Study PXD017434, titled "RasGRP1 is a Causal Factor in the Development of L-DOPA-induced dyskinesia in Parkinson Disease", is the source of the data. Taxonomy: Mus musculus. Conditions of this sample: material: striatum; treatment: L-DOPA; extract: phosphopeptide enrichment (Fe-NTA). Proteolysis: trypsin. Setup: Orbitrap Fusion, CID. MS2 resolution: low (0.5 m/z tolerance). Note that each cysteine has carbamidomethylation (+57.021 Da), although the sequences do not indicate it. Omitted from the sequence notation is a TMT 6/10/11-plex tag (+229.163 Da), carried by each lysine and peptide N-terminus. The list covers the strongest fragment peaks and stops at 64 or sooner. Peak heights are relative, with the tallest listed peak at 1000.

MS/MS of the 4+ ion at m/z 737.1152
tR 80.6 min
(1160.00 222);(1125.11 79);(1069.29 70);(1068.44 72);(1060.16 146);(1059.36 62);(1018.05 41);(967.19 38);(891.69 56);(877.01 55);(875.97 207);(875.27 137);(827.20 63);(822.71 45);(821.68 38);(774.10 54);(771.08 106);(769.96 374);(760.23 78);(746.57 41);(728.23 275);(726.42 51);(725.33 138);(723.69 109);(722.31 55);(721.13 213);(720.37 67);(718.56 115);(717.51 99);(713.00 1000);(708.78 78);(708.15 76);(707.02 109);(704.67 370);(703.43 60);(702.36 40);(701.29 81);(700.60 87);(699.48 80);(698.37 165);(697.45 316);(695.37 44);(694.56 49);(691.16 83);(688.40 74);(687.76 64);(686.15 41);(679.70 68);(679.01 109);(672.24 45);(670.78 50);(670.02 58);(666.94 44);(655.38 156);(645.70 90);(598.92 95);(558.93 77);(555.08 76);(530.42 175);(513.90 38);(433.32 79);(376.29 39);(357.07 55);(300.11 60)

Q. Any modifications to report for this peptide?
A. Yes. To report: phosphorylation on S21.

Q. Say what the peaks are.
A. [(713.00, "p-H3PO4++++"), (769.96, "b13++"), (704.67, "y11++"), (697.45, "y4+"), (1160.00, "b21-H3PO4++"), (530.42, "y3+"), (698.37, "y4+ M+1"), (655.38, "y11-H3PO4++"), (725.33, "b12-H2O++"), (691.16, "y12-H3PO4++"), (1125.11, "b20++"), (433.32, "y2+"), (827.20, "y15-H3PO4++"), (1018.05, "b18++"), (376.29, "y1+")]

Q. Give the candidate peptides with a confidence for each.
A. EHANIDAQSGSQAPNPSTTIS[Phospho]PGK [99%]

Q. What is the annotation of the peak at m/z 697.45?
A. Ion: y4+. m/z: 697.45. Corresponds to the last 4 residues (SPGK), charge 1+.

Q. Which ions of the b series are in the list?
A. b13, b18 and b20.